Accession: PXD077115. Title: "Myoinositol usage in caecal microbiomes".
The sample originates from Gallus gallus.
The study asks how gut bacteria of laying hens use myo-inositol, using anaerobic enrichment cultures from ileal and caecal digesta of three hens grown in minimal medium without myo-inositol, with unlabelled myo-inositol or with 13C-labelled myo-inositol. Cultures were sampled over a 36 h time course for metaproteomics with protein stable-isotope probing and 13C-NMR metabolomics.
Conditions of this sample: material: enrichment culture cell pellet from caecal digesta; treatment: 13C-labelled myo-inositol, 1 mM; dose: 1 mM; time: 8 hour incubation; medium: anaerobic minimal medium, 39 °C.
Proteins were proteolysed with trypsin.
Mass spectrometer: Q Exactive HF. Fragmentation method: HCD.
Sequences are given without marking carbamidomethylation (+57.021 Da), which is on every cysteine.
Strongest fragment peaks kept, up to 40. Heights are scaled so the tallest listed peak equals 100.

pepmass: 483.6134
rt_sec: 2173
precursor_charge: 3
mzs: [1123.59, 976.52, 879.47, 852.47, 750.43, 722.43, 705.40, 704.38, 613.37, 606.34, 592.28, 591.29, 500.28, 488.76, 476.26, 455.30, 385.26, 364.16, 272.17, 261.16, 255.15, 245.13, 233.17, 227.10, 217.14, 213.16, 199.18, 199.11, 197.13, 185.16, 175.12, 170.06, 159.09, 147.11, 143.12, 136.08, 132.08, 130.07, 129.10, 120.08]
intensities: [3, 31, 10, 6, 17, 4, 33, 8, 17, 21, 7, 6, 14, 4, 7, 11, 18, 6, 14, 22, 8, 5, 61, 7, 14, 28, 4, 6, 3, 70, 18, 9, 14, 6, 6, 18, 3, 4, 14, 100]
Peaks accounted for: 175.12 y1 +R | 272.17 y2 +P | 385.26 y3 +I | 500.28 y4 +D | 613.37 y5 +L | 750.43 y6 +H | 879.47 y7 +E | 976.52 y8 +P | 488.76 y8++ | 1123.59 y9 +F | 213.16 b2 +IV | 255.15 y2-NH3 | 455.30 b4-H2O | 185.16 a2 | 199.11 int PE-CO | 217.14 int FP-CO | 227.10 int PE | 233.17 int IF-CO | 245.13 int FP | 261.16 int IF | 364.16 int PEH | 120.08 imm. F
Ranked matches:
1. IVIFPEHLDIPR	firm
Modified residues: none
Molecular formula: C69H109N17O17
Calculated mass: 1447.8187 Da
Precursor error: -0.3 ppm
Cleavages seen: 10 of 11
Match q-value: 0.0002
Protein: Ubiquitin carboxyl-terminal hydrolase (USP5, A0A8V0ZUX9)
Location: 121-132